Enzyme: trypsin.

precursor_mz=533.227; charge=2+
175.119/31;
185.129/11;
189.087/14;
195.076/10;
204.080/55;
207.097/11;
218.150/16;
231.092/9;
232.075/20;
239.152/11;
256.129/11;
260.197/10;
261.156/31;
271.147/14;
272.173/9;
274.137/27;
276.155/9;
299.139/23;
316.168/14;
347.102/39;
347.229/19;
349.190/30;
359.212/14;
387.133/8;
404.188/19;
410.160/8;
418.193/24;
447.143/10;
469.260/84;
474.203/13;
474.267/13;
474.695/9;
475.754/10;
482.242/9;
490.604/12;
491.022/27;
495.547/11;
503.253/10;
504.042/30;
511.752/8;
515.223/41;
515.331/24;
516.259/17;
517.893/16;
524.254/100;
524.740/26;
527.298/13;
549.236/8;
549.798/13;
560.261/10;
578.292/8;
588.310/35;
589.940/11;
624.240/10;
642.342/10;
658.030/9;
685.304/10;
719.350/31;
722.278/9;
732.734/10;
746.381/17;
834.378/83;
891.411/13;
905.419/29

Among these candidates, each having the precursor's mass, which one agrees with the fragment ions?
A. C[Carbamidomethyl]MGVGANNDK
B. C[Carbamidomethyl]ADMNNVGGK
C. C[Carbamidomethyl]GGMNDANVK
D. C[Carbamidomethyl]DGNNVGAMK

Option B.

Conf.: firm
Matched peaks: 261.156 y3 | 474.267 y5 | 588.310 y6 | 719.350 y7 | 834.378 y8 | 905.419 y9 | 232.075 b2 | 347.102 b3 | 204.080 a2